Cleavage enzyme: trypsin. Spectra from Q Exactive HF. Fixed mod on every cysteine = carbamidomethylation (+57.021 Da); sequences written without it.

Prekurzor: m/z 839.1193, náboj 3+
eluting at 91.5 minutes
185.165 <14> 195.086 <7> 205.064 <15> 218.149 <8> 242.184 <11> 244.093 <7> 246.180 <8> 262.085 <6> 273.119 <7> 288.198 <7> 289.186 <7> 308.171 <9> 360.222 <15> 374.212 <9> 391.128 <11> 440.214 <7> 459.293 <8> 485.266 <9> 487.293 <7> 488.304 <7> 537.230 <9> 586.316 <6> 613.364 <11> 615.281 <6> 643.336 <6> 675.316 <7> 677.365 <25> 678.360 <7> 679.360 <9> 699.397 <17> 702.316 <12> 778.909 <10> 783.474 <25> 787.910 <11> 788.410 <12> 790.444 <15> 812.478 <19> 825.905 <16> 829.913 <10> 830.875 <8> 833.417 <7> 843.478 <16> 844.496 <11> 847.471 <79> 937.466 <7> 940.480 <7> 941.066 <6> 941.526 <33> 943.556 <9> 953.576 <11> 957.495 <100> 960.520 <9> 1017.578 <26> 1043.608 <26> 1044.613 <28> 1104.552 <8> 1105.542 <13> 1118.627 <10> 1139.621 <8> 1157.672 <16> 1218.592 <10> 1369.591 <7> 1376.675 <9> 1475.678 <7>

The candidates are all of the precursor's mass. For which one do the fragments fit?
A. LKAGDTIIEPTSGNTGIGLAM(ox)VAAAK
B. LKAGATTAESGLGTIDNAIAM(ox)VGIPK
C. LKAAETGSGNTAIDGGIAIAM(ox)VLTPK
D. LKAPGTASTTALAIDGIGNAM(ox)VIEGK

Answer: A
Matches (b and y ions) = 17 for A, 2 for B, 2 for C and 2 for D.

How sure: secure, 99%
Fragment annotation: y2 +AK 218.149, y3 +A 289.186, y4 +A 360.222, y5 +V 459.293, y7 +AM(ox) 677.365, y8 +L 790.444, y9 +G 847.471, y11 +GI 1017.578, y12 +T 1118.627, y17^2+ 787.910, b2 +LK 242.184, b5 +AGD 485.266, b6 +T 586.316, b7 +I 699.397, b8 +I 812.478, b9 +E 941.526, b11 +PT 1139.621, y7-64 613.364, y9-64 783.474, y11-64 953.576, y17-18^2+ 778.909, internal-AGD 244.093, internal-GNT 273.119, y17^2+ iso1 788.410